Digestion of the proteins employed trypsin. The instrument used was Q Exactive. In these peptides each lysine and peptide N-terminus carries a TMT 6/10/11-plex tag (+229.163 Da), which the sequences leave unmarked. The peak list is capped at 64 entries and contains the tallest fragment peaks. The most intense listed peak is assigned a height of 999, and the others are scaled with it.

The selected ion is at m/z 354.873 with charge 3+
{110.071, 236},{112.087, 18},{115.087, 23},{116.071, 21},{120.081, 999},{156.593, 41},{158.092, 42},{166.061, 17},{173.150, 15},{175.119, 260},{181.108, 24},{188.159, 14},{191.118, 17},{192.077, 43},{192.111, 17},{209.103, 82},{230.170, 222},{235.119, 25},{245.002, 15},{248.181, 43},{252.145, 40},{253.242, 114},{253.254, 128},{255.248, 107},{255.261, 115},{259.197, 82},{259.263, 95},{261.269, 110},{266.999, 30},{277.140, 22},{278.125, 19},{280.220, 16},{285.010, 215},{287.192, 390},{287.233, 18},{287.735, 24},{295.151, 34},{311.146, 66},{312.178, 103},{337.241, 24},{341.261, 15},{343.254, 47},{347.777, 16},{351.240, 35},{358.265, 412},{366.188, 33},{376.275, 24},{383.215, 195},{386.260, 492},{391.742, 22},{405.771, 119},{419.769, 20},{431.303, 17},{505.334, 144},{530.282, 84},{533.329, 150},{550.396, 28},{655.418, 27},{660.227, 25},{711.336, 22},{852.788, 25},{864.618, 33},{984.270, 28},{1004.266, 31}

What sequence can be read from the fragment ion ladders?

The precursor ion (m/z 354.873, charge 3+) has a neutral mass of 1061.597 Da.

The y-ion series, read from the C-terminus, with a start of 19.018 (water plus a proton):
y1 175.119: +156.101 = R
y2 312.178: +137.059 = H
y3 383.215: +71.037 = A
y4 530.282: +147.067 = F
MH+ minus the last y ion: 532.32 = possibly F + R, after taking off the terminal +229.16

b series, N-terminal residue first, counted from a proton (1.007):
b1 287.192: +286.185 = G with the terminal +229.16
b2 386.260: +99.068 = V
b3 533.329: +147.069 = F

The sequence assigned to this spectrum is GVFFAHR, and its computed mass is 1061.597 Da.

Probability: 99%
Peak labels: 120.081 F immonium; 386.260 b2; 358.265 a2; 287.192 b1; 175.119 y1; 110.071 H immonium; 230.170 intact tag; 383.215 y3; 533.329 b3; 505.334 a3; 312.178 y2; 530.282 y4; 259.197 a1; 209.103 int(AH); 158.092 y1-NH3; 156.593 y2++; 295.151 y2-NH3; 366.188 y3-NH3; 181.108 int(AH-CO); 112.087 R-NH3 immonium; 192.111 y3++